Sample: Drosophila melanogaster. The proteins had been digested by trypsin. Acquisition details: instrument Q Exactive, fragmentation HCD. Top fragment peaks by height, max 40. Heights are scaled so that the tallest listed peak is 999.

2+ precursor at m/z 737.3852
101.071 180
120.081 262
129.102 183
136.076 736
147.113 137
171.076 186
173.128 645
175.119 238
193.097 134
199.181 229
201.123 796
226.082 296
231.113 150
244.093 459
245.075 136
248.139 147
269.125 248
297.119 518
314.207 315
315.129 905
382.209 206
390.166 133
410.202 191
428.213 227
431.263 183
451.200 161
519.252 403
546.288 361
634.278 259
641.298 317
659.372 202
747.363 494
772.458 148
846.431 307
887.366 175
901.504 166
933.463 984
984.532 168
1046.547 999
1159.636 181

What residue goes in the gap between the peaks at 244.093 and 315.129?
For a gap of 71.036, the match is alanine (A), with residue mass 71.037.

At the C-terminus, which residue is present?
Arginine, symbol R.

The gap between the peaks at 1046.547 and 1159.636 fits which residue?
The spacing of 113.089 matches leucine or isoleucine (L/I), whose residue mass is 113.084.

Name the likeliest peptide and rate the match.
1. ENAILSVIDETNR | 90%

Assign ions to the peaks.
y1	175.119
y4	519.252
y5	634.278
y6	747.363
y7	846.431
y8	933.463
y9	1046.547
y10	1159.636
b2	244.093
b3	315.129
b4	428.213
b2-H2O	226.082
b3-H2O	297.119
b4-H2O	410.202
internal-LS-CO	173.128
internal-LS	201.123
internal-DE	245.075
internal-ILS	314.207

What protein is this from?
Nuclear pore complex protein Nup93-1 (Nup93-1, Q9XZ06), residues 101 to 113.